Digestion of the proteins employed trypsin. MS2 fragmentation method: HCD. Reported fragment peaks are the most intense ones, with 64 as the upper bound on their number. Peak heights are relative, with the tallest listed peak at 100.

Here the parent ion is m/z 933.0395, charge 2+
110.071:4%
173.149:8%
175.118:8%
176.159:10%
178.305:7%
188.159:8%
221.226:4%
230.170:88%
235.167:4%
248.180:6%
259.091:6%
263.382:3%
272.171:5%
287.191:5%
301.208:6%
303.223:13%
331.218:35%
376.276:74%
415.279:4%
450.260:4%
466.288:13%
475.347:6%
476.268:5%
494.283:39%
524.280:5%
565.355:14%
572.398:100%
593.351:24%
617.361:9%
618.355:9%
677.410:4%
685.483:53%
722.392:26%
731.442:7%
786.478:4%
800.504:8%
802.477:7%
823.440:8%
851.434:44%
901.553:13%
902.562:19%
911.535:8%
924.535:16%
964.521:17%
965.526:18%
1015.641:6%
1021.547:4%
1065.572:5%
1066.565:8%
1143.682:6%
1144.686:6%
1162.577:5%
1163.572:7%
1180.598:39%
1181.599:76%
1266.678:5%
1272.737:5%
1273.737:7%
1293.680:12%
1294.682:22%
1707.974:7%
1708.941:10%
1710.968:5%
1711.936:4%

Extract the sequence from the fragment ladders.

With m/z 933.0395 and charge 2+, the precursor has a neutral mass of 1864.064 Da.

From a start of water plus a proton (19.018), the y ions read from the C-terminal end:
y1 376.276: +357.258 = K(+229.16)
y2 475.347: +99.071 = V
y3 572.398: +97.051 = P
y4 685.483: +113.085 = L/I
y5 800.504: +115.021 = D
y6 901.553: +101.049 = T
y8 1143.682: +242.129 = a mass that would fit E + L/I
y9 1272.737: +129.055 = E
Gap from the last y ion to MH+: 592.33 = a gap, left open

The b-ion series, read from the N-terminus, with a start of 1.007 (one proton):
b1 331.218: +330.211 = T with the terminal +229.16
b2 494.283: +163.065 = Y
b3 593.351: +99.068 = V
b4 722.392: +129.041 = E
b5 851.434: +129.042 = E
b6 964.521: +113.087 = L/I
b7 1065.572: +101.051 = T
b8 1180.598: +115.026 = D
b9 1293.680: +113.082 = L/I
Step from the final b ion to the whole peptide (MH+ - H2O): 553.38 = a gap, left open

Match: [TMT6plex]-TYVEEITDLPVK[TMT6plex], calculated mass 1864.060 Da. Telling L from I takes more than these masses.

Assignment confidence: 99%
Peak identities: {"376.276": "y1", "475.347": "y2", "572.398": "y3", "685.483": "y4", "800.504": "y5", "901.553": "y6", "1143.682": "y8", "1272.737": "y9", "331.218": "b1", "494.283": "b2", "593.351": "b3", "722.392": "b4", "851.434": "b5", "964.521": "b6", "1065.572": "b7", "1180.598": "b8", "1293.680": "b9", "476.268": "b2-H2O", "1162.577": "b8-H2O", "303.223": "a1", "466.288": "a2", "565.355": "a3", "823.440": "a5", "924.535": "prec-NH3++", "259.091": "internal-EE", "230.170": "tag ion", "965.526": "b6 13C", "1144.686": "y8 13C", "1163.572": "b8-H2O 13C", "1273.737": "y9 13C"}